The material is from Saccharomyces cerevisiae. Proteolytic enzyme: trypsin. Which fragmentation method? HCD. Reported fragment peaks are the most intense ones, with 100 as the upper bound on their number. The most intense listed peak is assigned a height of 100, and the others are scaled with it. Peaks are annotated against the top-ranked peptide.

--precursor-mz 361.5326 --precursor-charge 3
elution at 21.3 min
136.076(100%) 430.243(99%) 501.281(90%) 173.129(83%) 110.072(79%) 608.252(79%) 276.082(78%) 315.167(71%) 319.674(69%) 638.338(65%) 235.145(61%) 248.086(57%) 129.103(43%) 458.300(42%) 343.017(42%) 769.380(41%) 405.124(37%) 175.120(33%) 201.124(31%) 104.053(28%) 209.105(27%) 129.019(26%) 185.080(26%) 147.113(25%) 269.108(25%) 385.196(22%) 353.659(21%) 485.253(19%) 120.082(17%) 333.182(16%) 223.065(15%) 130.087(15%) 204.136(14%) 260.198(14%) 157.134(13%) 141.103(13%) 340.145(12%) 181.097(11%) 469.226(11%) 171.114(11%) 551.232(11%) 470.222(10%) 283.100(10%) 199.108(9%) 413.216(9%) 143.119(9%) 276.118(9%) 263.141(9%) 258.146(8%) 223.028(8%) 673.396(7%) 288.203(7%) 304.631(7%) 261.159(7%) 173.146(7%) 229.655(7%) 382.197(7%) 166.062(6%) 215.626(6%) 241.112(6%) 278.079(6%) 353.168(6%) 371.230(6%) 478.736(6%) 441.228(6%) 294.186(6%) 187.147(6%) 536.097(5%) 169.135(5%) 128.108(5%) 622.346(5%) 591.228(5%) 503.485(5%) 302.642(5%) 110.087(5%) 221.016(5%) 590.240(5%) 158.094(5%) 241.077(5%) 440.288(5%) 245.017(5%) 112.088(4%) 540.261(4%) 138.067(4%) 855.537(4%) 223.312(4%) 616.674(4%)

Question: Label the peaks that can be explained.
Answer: y(1) = 175.120; y(4) = 430.243; y(4)^2+ = 215.626; y(5) = 501.281; y(6) = 638.338; y(6)^2+ = 319.674; y(7) = 769.380; y(7)^2+ = 385.196; y(9)^2+ = 485.253; b(2) = 201.124; y(1)-17 = 158.094; y(4)-17 = 413.216; a(2) = 173.129; int. MHA = 340.145; int. SIMH = 469.226; M immonium = 104.053; H immonium = 110.072; R-17 immonium = 112.088

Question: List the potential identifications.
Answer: LSIMHAPSAR
Probability correct: 99%